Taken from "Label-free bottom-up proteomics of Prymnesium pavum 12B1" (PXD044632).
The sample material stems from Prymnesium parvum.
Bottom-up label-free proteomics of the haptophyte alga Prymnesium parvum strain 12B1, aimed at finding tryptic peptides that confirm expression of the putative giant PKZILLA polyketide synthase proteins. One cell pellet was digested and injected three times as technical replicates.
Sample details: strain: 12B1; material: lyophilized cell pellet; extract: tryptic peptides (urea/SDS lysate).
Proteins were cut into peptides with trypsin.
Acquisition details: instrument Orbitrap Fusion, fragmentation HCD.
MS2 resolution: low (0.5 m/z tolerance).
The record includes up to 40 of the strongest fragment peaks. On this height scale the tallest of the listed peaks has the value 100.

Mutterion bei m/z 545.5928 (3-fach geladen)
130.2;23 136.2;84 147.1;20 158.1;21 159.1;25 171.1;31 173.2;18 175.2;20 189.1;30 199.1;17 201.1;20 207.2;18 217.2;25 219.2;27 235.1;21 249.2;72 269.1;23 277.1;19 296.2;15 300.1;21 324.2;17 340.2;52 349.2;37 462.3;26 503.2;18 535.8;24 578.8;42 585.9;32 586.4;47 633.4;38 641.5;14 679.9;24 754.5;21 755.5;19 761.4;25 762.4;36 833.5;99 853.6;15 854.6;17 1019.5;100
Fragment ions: 175.2 -> y1, 349.2 -> y3, 462.3 -> y4, 633.4 -> y6, 762.4 -> y7, 833.5 -> y8, 1019.5 -> y9, 578.8 -> y10^2, 679.9 -> y12^2, 761.4 -> y13^2, 277.1 -> b2, 158.1 -> y1-NH3, 249.2 -> a2, 136.2 -> Y immonium, 159.1 -> W immonium
Best candidate: IYAMHWAEGNLSSR
Chance of being right: 99%
Mods: none
Molecular formula: C72H107N21O21S
Calculated mass: 1633.7671 Da
Precursor mass error: -6.4 ppm
Explained intensity: 53%
Backbone bonds with an ion: 10 of 13
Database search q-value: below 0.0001
Species: Prymnesium parvum
Neutral mass: 1633.757 Da
Order taken from the database: A3-M4, G9-N10